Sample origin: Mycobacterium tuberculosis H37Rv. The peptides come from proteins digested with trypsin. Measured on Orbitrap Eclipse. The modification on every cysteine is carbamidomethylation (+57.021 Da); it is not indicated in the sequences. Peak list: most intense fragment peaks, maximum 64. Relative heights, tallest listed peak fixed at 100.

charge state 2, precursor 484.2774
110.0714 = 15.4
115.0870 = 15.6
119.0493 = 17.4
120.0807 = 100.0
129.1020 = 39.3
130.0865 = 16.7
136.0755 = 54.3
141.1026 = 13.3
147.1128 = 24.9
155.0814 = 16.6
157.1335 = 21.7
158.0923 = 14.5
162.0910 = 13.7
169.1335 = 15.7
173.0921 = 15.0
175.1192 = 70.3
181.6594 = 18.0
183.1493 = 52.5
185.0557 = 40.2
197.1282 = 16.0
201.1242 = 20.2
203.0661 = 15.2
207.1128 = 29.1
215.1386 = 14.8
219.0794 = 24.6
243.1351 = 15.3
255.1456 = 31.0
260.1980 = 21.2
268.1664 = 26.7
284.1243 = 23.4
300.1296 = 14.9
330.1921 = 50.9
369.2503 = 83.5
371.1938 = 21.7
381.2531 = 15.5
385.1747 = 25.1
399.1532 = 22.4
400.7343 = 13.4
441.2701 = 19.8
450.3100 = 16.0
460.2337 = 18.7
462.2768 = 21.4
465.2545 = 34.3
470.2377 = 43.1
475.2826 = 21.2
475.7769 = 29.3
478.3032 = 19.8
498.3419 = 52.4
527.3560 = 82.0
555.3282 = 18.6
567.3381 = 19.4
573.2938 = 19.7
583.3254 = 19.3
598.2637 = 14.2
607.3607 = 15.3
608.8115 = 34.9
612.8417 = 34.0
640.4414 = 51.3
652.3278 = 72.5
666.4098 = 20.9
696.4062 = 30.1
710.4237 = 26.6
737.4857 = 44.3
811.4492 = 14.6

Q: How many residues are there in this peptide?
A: Residue count: 9.

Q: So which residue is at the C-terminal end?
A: Lysine, K.

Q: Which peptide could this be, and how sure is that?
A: DDPLGPIIK
Confidence: 0.99
Not ruled out: n/a

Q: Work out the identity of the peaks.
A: {"147.1128": "y1", "260.1980": "y2", "527.3560": "y5", "640.4414": "y6", "737.4857": "y7", "369.2503": "y7(2+)", "129.1020": "y1-H2O", "130.0865": "y1-NH3", "203.0661": "a2"}
Likely interfering peptide: RTPDLLPR (2+, m/z 484.29): y1 175.1192, b4 470.2377, y4 498.3419, b6 696.4062, y6 710.4237